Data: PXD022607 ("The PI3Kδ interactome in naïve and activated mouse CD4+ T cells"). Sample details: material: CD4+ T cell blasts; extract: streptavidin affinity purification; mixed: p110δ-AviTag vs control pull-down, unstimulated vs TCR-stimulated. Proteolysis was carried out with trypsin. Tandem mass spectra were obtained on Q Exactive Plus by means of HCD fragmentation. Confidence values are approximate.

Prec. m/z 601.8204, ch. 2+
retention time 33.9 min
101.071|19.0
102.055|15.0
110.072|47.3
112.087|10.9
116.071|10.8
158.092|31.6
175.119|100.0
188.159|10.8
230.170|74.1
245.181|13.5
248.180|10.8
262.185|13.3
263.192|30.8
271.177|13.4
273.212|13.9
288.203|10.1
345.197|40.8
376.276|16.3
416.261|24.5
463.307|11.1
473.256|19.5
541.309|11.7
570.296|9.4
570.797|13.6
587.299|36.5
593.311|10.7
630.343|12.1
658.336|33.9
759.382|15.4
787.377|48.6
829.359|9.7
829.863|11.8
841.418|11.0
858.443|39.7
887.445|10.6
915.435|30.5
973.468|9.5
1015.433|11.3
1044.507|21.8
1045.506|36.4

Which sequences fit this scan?
(tmt)-DQNAEQIR
ID confidence: confident, 99%

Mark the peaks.
175.12,y1
288.20,y2
416.26,y3
858.44,y7
345.20,b1
473.26,b2
587.30,b3
658.34,b4
787.38,b5
915.44,b6
158.09,y1-NH3
271.18,y2-NH3
841.42,y7-NH3
630.34,a4
759.38,a5
887.45,a6
593.31,p-NH3^2
101.07,imm(Q)
102.06,imm(E)
112.09,imm(R-NH3)
230.17,tag ion

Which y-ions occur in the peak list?
y1, y2, y3 and y7.